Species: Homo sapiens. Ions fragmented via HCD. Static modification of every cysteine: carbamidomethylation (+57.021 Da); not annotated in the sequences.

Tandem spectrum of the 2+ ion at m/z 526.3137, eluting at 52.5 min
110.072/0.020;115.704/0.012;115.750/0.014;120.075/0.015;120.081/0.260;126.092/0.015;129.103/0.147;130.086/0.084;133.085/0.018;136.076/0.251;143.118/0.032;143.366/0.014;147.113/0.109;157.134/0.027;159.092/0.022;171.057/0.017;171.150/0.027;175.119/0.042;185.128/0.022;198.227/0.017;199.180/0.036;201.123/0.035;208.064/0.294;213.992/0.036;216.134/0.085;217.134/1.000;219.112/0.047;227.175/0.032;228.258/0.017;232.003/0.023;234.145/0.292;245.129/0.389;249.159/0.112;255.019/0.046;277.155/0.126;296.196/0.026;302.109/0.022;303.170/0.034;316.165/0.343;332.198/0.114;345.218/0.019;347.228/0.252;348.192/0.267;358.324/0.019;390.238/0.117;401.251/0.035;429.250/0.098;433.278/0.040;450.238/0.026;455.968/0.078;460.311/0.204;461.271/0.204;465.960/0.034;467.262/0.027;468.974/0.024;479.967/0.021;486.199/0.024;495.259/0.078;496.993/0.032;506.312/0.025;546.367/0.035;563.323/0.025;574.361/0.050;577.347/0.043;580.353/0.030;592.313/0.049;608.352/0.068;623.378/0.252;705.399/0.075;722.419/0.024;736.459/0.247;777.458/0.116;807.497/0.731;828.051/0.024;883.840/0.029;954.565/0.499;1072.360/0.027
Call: PFALYLLSK
Estimated confidence: 0.99
Modifications: none
Molecular formula: C53H82N10O12
Monoisotopic mass: 1050.6114 Da
Intensity explained: 78%
Cleavages seen: 8 of 8
From protein: Gastrin-releasing peptide receptor (GRPR, P30550)
Location: 319-327
Species: Homo sapiens
Order taken from the database: none
Labelled peaks:
147.113 → y(1)
234.145 → y(2)
347.228 → y(3)
460.311 → y(4)
623.378 → y(5)
736.459 → y(6)
807.497 → y(7)
954.565 → y(8)
245.129 → b(2)
316.165 → b(3)
429.250 → b(4)
592.313 → b(5)
705.399 → b(6)
129.103 → y(1)-H2O
130.086 → y(1)-NH3
216.134 → y(2)-H2O
217.134 → a(2)
401.251 → a(4)
157.134 → int. AL-CO
185.128 → int. AL
199.180 → int. LL-CO
201.123 → int. LS
219.112 → int. FA
227.175 → int. LL
249.159 → int. LY-CO
277.155 → int. LY
332.198 → int. FAL
348.192 → int. ALY
390.238 → int. LYL
495.259 → int. FALY
120.081 → imm. F
136.076 → imm. Y